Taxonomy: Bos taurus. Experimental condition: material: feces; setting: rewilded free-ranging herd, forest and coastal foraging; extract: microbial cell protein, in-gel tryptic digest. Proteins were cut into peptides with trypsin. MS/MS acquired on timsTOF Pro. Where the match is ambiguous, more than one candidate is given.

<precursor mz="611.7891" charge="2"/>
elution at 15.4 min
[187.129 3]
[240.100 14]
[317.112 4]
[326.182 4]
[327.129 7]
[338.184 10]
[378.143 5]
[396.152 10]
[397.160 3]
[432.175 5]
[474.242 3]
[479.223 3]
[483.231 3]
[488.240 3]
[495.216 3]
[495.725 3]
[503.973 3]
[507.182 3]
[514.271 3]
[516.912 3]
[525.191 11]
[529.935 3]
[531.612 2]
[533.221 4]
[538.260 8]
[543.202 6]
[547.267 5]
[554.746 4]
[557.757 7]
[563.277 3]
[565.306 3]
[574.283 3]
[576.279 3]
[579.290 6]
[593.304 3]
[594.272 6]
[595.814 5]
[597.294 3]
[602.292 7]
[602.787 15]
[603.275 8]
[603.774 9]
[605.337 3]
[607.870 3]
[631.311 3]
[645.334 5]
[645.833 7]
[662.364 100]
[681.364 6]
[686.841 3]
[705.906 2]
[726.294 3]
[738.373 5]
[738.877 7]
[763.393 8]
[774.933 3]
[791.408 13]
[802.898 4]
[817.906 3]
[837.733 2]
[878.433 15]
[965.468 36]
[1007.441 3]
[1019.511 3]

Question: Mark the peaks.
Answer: 240.100 is b2-H2O, 327.129 is b3-H2O, 338.184 is y2, 432.175 is b4, 474.242 is y8-H2O++, 483.231 is y8++, 538.260 is y9-H2O++, 543.202 is b5-H2O, 547.267 is y9++, 565.306 is y4, 602.787 is prec-H2O++, 603.275 is prec-NH3++, 603.774 is prec-NH3++ isotope, 645.334 is y5-NH3, 662.364 is y5, 791.408 is y6, 878.433 is y7, 965.468 is y8

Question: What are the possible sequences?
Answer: EQSSEPNIYR [near certain]

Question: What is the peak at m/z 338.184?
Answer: The signal at m/z 338.184 is annotated y2: the last 2 residues (YR), charge 1+.

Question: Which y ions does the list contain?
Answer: y2, y4, y5, y6, y7, y8 and y9.